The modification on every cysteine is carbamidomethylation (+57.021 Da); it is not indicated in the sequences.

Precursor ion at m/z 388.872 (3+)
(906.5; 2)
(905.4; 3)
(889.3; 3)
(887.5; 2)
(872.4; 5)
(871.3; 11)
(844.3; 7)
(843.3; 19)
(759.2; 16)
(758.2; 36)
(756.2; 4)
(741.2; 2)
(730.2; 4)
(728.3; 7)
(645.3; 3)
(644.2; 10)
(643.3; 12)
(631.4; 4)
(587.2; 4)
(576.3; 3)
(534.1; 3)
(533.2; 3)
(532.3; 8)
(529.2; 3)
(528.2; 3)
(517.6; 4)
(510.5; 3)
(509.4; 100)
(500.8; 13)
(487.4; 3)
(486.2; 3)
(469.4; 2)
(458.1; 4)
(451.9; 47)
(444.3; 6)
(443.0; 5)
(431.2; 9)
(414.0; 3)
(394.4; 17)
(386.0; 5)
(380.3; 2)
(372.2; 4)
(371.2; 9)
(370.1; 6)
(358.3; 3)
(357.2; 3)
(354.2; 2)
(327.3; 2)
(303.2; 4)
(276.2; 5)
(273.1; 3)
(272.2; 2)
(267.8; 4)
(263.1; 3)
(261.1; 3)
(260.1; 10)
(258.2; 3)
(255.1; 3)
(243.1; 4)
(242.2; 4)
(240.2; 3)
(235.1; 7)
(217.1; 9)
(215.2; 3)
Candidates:
- FDDRVTGNLK (confident)
Calculated monoisotopic mass: 1163.5935 Da
Share of listed intensity explained: 42%
Bond coverage: 7 of 9
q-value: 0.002
Organism: Bacillus subtilis
Precursor neutral mass: 1163.594 Da
Residues the ladder does not order: G7-N8, L9-K10
Peaks accounted for: 235.1 a2, 260.1 y2, 263.1 b2, 394.4 y7 2+, 431.2 y4, 451.9 y8 2+, 509.4 y9 2+, 532.3 y5, 533.2 y5 isotope, 534.1 b4, 631.4 y6, 905.4 b8

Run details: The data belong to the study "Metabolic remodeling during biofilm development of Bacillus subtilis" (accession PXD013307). The sample comes from Bacillus subtilis subsp. subtilis NCIB 3610 = ATCC 6051 = DSM 10. Conditions of this sample: strain: NCIB 3610; material: pellicle biofilm cells; time: 32 h. Cleaved with trypsin. The data were collected using HCD fragmentation. Fragment m/z values are accurate only to about 0.5.